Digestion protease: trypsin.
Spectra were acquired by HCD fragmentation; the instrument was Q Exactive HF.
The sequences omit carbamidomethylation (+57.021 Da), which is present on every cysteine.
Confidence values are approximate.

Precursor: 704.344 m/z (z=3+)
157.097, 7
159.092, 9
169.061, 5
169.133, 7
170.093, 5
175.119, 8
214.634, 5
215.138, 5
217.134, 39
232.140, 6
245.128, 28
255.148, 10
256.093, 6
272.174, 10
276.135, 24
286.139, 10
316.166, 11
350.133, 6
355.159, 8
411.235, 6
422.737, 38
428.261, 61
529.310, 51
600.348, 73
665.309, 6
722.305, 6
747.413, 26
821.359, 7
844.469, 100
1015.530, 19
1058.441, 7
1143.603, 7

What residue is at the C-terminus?
The residue is arginine (R).

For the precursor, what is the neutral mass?
The m/z less the proton mass (1.00728), all multiplied by 3, is 2110.010 Da.

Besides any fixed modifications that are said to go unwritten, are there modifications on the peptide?
No modifications to list.

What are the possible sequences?
VGESVSDFFQGNPFATPVGR (confident)

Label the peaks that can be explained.
844.469 (y8) | 600.348 (y6) | 428.261 (y4) | 529.310 (y5) | 217.134 (int PF-CO) | 422.737 (y8²⁺) | 245.128 (int PF) | 747.413 (y7) | 276.135 (int FQ) | 1015.530 (y10) | 316.166 (int PFA) | 286.139 (b3) | 355.159 (b4-H2O) | 175.119 (y1) | 157.097 (b2) | 821.359 (b8) | 350.133 (int SDF) | 232.140 (y2) | 411.235 (y4-NH3) | 214.634 (y4²⁺)

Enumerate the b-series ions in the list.
b2, b3 and b8.

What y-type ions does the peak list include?
y1, y2, y4, y5, y6, y7, y8 and y10.

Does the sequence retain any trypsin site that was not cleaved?
None present.